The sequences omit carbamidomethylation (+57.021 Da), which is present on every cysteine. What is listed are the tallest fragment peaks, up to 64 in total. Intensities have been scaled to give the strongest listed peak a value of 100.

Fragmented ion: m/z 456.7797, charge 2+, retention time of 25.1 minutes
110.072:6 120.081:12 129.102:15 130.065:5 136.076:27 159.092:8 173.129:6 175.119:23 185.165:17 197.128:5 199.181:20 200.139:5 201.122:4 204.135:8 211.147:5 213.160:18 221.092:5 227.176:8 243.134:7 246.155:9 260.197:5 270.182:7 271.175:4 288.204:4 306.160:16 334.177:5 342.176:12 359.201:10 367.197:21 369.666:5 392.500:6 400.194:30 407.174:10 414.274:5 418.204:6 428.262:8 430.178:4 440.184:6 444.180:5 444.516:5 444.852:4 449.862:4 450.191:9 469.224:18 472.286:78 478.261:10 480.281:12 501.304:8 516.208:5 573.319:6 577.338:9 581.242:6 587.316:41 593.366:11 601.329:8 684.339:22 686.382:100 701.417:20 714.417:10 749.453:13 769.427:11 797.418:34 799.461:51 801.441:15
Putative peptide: ILVDLPSR (99%)
Chemical formula: C41H73N11O12; Theoretical neutral mass: 911.5440 Da; Share of listed intensity explained: 38%; Protein match: Uncharacterized protein (PPAR00522_LOCUS21468, A0A7S0YQI0); Residues: 268-275; Observed mass: 911.545 Da; Stretches of unproven order: P6-S7
Annotation:
110.072 6 unknown
120.081 12 unknown
129.102 15 unknown
130.065 5 unknown
136.076 27 unknown
159.092 8 unknown
173.129 6 unknown
175.119 23 y1
185.165 17 unknown
197.128 5 unknown
199.181 20 a2
200.139 5 unknown
201.122 4 unknown
204.135 8 unknown
211.147 5 unknown
213.160 18 unknown
221.092 5 unknown
227.176 8 b2
243.134 7 unknown
246.155 9 unknown
260.197 5 unknown
270.182 7 unknown
271.175 4 unknown
288.204 4 unknown
306.160 16 unknown
334.177 5 unknown
342.176 12 y3-NH3
359.201 10 y3
367.197 21 unknown
369.666 5 unknown
392.500 6 unknown
400.194 30 unknown
407.174 10 unknown
414.274 5 unknown
418.204 6 unknown
428.262 8 unknown
430.178 4 unknown
440.184 6 unknown
444.180 5 unknown
444.516 5 unknown
444.852 4 unknown
449.862 4 unknown
450.191 9 unknown
469.224 18 unknown
472.286 78 y4
478.261 10 unknown
480.281 12 unknown
501.304 8 unknown
516.208 5 unknown
573.319 6 unknown
577.338 9 unknown
581.242 6 unknown
587.316 41 y5
593.366 11 unknown
601.329 8 unknown
684.339 22 unknown
686.382 100 y6
701.417 20 unknown
714.417 10 unknown
749.453 13 unknown
769.427 11 unknown
797.418 34 unknown
799.461 51 y7
801.441 15 unknown

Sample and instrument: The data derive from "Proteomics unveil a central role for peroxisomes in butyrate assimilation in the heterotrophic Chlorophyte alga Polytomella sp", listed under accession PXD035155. Material from Polytomella sp. SAG 198.80 was analysed. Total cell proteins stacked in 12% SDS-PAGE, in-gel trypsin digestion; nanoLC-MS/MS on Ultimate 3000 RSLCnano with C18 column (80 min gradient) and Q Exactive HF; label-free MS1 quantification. Sample conditions: strain: SAG 198.80; material: cells; medium: HBP medium with butyrate (1 gC/L); time: exponential growth phase. The peptides come from proteins digested with trypsin. Mass spectrometer: Q Exactive HF.